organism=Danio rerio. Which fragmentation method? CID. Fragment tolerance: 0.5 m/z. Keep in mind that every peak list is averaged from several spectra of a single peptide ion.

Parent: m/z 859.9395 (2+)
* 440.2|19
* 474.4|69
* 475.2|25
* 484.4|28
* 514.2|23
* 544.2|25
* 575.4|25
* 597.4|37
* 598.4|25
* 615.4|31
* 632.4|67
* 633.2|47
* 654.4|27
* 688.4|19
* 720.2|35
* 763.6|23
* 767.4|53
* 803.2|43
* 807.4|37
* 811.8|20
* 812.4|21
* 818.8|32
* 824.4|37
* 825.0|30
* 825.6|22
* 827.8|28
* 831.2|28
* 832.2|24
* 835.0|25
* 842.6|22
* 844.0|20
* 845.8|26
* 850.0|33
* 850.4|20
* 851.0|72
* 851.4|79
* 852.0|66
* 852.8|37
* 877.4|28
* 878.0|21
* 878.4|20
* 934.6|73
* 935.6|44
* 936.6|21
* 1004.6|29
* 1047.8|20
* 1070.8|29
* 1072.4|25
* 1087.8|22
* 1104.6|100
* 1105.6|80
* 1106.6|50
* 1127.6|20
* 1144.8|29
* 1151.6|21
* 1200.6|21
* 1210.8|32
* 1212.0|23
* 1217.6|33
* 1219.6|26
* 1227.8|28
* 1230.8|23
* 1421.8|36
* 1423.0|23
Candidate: TPVGFIGLGNMGTPMAR
Match confidence: high
Chemical formula: C75H123N21O21S2
Ion assignments: 474.4 y4, 475.2 y4 iso1, 484.4 b5-H2O, 575.4 y5, 597.4 b6-H2O, 615.4 b6, 632.4 y6, 654.4 b7-H2O, 842.6 b9, 851.0 p-H2O²⁺, 877.4 y8, 934.6 y9, 935.6 y9 iso1, 1104.6 y11, 1105.6 y11 iso1, 1127.6 b12-NH3, 1144.8 b12, 1217.6 y12, 1421.8 y14, 1423.0 y14 iso1